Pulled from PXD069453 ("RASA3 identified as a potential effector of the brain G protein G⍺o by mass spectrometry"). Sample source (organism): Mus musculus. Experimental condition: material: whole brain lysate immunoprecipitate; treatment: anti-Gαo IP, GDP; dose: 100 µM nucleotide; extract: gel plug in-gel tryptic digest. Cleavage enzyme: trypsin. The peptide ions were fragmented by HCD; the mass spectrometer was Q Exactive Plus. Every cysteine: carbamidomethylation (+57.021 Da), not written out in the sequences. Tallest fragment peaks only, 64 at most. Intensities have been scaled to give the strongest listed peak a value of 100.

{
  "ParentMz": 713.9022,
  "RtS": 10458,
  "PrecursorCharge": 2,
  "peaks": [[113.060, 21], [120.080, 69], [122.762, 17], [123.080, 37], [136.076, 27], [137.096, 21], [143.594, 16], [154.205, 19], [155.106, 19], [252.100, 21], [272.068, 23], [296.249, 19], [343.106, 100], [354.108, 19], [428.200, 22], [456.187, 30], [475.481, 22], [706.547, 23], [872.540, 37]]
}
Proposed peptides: {"[Gln->pyro-Glu]-QCAIVEVVLATIK": 0.90}
Theoretical neutral mass: 1425.7901 Da
Precursor mass error: -0.2 ppm
Intensity explained: 34%
Bond coverage: 4 of 12
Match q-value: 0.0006
Protein: Protein unc-13 homolog C (Unc13c, Q8K0T7)
Organism: Mus musculus
Neutral mass: 1425.790 Da
Residues whose order the peaks leave open: Q1-C2, E6-K13
Labelled peaks:
872.540: y8
272.068: b2
343.106: b3
456.187: b4